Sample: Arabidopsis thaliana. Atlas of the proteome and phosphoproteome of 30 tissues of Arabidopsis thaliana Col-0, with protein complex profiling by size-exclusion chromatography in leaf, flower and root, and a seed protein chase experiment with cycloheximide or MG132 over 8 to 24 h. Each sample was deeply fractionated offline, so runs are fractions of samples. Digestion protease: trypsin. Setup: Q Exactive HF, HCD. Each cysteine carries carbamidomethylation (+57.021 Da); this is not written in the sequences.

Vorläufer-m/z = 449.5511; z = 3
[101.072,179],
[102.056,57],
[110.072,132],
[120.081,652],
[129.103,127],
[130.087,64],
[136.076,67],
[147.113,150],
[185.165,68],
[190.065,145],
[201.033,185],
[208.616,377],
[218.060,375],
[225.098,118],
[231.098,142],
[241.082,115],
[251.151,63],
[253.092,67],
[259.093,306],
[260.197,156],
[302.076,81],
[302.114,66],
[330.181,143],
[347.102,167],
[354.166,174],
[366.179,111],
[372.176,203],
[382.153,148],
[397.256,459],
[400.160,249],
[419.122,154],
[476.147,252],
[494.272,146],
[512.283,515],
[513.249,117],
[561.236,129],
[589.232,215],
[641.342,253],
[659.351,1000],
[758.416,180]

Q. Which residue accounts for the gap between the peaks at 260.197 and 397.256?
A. The distance between the peaks is 137.059, which fits the residue mass of histidine (H), 137.059.

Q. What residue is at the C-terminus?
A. Lysine [K].

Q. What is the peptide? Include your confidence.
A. GCEELVFN(+0.98)HLK
How sure: almost certain, 99%

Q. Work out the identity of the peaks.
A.
102.056	imm(E)
110.072	imm(H)
120.081	imm(F)
129.103	y1-H2O
130.087	y1-NH3
147.113	y1
190.065	a2
218.060	b2
225.098	int. N(+0.98)H-CO
231.098	int. EE-CO
241.082	int. EE-H2O
251.151	int. HL
253.092	int. N(+0.98)H
259.093	int. EE
260.197	y2
330.181	y5 2+
347.102	b3
354.166	int. EEL-H2O
366.179	int. N(+0.98)HL
372.176	int. EEL
397.256	y3
400.160	int. FN(+0.98)H
419.122	int. CEE
476.147	b4
494.272	y4-H2O
512.283	y4
513.249	int. FN(+0.98)HL
561.236	a5
589.232	b5
659.351	y5
758.416	y6

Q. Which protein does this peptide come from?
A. Inositol-phosphate phosphatase (VTC4, Q9M8S8), residues 50 to 60.